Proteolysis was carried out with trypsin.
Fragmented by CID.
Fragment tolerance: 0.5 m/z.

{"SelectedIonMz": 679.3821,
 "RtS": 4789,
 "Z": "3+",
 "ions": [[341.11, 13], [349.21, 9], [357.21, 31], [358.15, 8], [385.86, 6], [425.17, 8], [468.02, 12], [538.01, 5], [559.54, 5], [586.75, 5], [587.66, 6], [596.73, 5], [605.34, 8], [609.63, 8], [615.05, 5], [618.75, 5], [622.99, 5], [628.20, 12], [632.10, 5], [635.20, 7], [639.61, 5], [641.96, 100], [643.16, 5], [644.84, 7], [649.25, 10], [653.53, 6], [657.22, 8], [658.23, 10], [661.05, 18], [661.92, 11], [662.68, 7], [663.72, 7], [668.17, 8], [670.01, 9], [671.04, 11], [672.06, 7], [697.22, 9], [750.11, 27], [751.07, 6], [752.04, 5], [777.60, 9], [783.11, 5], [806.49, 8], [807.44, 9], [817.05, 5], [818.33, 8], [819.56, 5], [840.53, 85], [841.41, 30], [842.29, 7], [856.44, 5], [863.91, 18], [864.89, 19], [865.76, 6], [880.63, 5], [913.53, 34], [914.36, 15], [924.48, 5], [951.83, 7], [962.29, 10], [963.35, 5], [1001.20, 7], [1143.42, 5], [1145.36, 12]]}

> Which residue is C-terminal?
Lysine [K].

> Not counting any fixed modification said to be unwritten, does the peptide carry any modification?
No modification to report.

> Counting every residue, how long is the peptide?
The peptide has 18 residues.

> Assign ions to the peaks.
y3 at 357.21; y6 at 697.22; y6^2 at 349.21; y11^2 at 644.84; y12^3 at 468.02; y13^2 at 750.11; y14^2 at 806.49; y15^2 at 863.91; y16^2 at 913.53; y16^3 at 609.63; y17^2 at 962.29; y17^3 at 641.96; b4 at 425.17; b14^2 at 783.11; b15^2 at 840.53; y3 iso1 at 358.15

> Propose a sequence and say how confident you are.
LPVDLPLFSEIDPKDPLK
Estimated confidence: very strong, 99%

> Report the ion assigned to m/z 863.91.
The peak at m/z 863.91 is assigned to y15^2, which represents the last 15 residues (DLPLFSEIDPKDPLK), charge 2+.

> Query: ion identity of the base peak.
At m/z 641.96: y17^3, corresponding to the last 17 residues (PVDLPLFSEIDPKDPLK), charge 3+.